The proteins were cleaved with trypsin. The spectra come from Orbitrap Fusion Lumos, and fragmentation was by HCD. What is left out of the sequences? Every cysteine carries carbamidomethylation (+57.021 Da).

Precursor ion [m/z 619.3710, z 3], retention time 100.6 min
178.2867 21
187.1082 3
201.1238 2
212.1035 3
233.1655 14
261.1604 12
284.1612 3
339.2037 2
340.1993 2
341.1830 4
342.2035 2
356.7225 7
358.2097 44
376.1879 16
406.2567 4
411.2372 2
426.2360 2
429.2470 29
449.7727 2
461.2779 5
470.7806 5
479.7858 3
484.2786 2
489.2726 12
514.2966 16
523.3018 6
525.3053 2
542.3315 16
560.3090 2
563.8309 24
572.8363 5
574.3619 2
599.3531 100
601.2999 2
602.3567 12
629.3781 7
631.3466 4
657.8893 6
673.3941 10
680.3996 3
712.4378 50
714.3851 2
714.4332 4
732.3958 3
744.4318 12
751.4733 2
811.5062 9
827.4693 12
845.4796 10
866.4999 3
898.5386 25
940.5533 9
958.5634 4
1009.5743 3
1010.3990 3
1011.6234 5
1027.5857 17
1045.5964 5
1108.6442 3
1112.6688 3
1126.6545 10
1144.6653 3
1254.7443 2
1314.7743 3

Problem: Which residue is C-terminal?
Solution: K, that is, lysine.

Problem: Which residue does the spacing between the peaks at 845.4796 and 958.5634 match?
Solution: They sit 113.0838 apart, and that matches leucine or isoleucine (L/I) (residue mass 113.0841).

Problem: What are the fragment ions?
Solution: 358.21 y3; 429.25 y4; 542.33 y5; 599.35 y6; 712.44 y7; 356.72 y7++; 811.51 y8; 406.26 y8++; 898.54 y9; 449.77 y9++; 1011.62 y10; 1112.67 y11; 1254.74 y13; 261.16 b2; 376.19 b3; 489.27 b4; 602.36 b5; 673.39 b6; 744.43 b7; 845.48 b8; 958.56 b9; 1045.60 b10; 1144.67 b11; 1314.77 b13; 340.20 y3-H2O; 341.18 y3-NH3; 411.24 y4-H2O; 525.31 y5-NH3; 827.47 b8-H2O; 940.55 b9-H2O; 1027.59 b10-H2O; 1126.65 b11-H2O; 233.17 a2; 461.28 a4; 574.36 a5; 187.11 internal-SV; 201.12 internal-IS; 212.10 internal-PN; 339.20 internal-GIAP; 342.20 internal-DII

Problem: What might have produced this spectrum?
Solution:
#1 LFDIIAATISVLGIAPNK	0.99

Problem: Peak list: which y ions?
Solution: y3, y4, y5, y6, y7, y8, y9, y10, y11 and y13.

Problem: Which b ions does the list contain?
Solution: b2, b3, b4, b5, b6, b7, b8, b9, b10, b11 and b13.

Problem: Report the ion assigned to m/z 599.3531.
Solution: m/z 599.3531 = y6; the last 6 residues (GIAPNK), charge 1+.

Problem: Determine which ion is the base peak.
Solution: For m/z 599.3531, the assignment is y6: the last 6 residues (GIAPNK), charge 1+.